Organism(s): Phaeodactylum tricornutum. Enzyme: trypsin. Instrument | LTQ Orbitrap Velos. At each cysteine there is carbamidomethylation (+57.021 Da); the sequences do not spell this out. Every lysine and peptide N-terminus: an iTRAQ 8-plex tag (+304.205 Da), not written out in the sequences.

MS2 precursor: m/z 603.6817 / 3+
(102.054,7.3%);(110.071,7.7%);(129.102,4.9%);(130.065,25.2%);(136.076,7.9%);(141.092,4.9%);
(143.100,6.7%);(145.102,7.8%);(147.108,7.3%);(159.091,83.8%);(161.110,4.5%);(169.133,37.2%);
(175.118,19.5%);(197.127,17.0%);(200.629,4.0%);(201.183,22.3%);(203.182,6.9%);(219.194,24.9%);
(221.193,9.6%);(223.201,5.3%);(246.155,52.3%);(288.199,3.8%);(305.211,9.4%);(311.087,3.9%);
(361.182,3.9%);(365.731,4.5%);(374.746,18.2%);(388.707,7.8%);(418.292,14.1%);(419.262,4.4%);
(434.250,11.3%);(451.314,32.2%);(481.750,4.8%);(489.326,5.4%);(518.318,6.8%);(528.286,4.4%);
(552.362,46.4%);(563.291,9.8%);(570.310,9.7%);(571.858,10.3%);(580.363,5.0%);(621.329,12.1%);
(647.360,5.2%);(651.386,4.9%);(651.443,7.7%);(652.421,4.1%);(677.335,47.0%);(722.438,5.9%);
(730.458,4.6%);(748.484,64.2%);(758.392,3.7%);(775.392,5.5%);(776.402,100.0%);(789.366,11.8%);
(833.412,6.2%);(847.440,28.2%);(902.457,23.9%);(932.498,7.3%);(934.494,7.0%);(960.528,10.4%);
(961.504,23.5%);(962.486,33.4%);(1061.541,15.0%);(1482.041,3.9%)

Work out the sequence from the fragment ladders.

Precursor m/z = 603.6817, charge = 3+, neutral mass = 1808.023 Da.

y series, read from the C-terminus, starting from water plus a proton (19.018):
y1 451.314: +432.296 = K(+304.21)
y2 552.362: +101.048 = T
y3 651.443: +99.081 = V
y4 748.484: +97.041 = P
Difference between MH+ and the last y ion: 1060.55 = a gap (residues unknown)

The b ladder begins at 1.007 (a proton) and is read from the N-terminus:
b1 434.250: +433.243 = E with the terminal +304.21
b2 563.291: +129.041 = E
b3 677.335: +114.044 = N
b4 776.402: +99.067 = V
b5 962.486: +186.084 = W
b6 1061.541: +99.055 = V

The peptide comes out as EENVWVPVTK, calculated mass 1808.029 Da.

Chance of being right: 99%
Fragment assignments: 102.054 is immonium E | 159.091 is immonium W | 169.133 is VP-CO internal | 197.127 is VP internal | 305.211 is tag ion | 374.746 is y4^2+ | 434.250 is b1 | 451.314 is y1 | 552.362 is y2 | 563.291 is b2 | 651.443 is y3 | 677.335 is b3 | 730.458 is y4-H2O | 748.484 is y4 | 758.392 is b4-H2O | 776.402 is b4 | 962.486 is b5 | 1061.541 is b6